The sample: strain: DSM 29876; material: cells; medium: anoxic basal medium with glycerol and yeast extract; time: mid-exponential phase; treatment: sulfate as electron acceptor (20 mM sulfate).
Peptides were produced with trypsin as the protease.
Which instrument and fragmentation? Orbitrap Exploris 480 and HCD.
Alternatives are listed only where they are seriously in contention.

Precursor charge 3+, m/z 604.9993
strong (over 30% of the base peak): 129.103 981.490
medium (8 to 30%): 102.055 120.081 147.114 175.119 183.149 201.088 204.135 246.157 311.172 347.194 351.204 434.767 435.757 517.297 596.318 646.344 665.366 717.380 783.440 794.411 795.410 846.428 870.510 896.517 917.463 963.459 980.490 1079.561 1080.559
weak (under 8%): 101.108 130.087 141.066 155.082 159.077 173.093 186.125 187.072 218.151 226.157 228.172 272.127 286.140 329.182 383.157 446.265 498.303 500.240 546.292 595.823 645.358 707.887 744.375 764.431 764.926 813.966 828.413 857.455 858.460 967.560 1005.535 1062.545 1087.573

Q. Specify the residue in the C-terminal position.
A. K, that is, lysine.

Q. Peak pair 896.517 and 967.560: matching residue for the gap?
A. A gap of 71.043 fits alanine (A), residue mass 71.037.

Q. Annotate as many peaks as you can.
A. immonium K at 101.11, immonium E at 102.06, y1-18 at 129.10, y1-17 at 130.09, y1 at 147.11, a2 at 159.08, b2 at 187.07, y2 at 218.15, int(AEA) at 272.13, b3 at 286.14, y3-18 at 329.18, y3 at 347.19, y4 at 446.27, y5 at 517.30, y6 at 646.34, y14^2 at 707.89, y7 at 717.38, y15^2 at 764.43, y15^2+i at 764.93, b8 at 783.44, y16^2 at 813.97, y8-18 at 828.41, y8 at 846.43, b9 at 896.52, y9 at 917.46, b10 at 967.56, b11-17 at 1079.56, y11 at 1087.57

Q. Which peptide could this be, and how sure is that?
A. ADVLKAQGLAEAEAVEAK (prob. 0.99)
Probably co-isolated: KVWESNIFGK (2+, m/z 604.33): y2 at 204.14, b2 at 228.17, y3 at 351.20, y6 at 665.37, b6 at 744.38, y7 at 794.41, b7 at 857.46, y8 at 980.49